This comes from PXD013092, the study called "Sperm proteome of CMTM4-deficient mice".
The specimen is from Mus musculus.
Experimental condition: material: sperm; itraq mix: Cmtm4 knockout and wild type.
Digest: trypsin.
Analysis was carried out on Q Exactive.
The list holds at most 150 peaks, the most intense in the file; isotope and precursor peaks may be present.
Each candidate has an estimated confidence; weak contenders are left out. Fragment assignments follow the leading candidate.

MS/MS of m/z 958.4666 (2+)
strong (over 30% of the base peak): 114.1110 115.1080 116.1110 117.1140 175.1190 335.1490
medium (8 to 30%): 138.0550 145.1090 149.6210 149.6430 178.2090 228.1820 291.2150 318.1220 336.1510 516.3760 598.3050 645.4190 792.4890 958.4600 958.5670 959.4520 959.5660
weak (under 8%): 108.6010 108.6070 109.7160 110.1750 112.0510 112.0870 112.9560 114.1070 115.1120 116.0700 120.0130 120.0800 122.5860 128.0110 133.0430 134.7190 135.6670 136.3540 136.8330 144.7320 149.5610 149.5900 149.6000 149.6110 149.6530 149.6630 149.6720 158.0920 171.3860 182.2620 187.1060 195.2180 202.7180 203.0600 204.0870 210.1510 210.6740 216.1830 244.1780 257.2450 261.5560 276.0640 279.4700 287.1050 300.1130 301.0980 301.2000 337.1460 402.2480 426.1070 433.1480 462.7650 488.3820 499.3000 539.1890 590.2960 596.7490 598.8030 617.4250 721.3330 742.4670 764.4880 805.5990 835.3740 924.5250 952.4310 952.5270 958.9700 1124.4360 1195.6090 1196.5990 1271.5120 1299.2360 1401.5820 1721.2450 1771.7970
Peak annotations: 112.0870 is imm. R-NH3; 114.1070 is tag reporter; 114.1110 is tag reporter; 115.1080 is tag reporter; 115.1120 is tag reporter; 116.1110 is tag reporter; 117.1140 is tag reporter; 120.0800 is imm. F; 133.0430 is imm. C(cam); 145.1090 is cleaved tag; 158.0920 is y1-NH3; 175.1190 is y1; 216.1830 is a1; 244.1780 is b1; 276.0640 is internal DC[+57.0215]; 318.1220 is y2-NH3; 335.1490 is y2; 336.1510 is y2 M+1; 402.2480 is internal K[+144.1021]E; 433.1480 is y3-NH3; 488.3820 is a2; 516.3760 is b2; 598.3050 is b7++; 598.8030 is b7++ M+1; 617.4250 is a3; 645.4190 is b3; 721.3330 is y6; 764.4880 is a4; 792.4890 is b4; 835.3740 is y7; 924.5250 is a5; 952.5270 is b5; 1124.4360 is y9; 1195.6090 is b7; 1271.5120 is y10
Proposed sequence: [+144.1021]-VK[+144.1021]EFC[+57.0215]ENLSADC[+57.0215]R, 99%
Molecular formula: C74[13C]6H130N22[15N]2O26S2
Calculated monoisotopic mass: 1914.9172 Da
Mass error: +0.8 ppm
Share of listed intensity explained: 63%
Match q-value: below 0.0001
Protein match: Serine/threonine-protein phosphatase 2A 65 kDa regulatory subunit A alpha isoform (Ppp2r1a, Q76MZ3)
Residues whose order the peaks leave open: L8-D11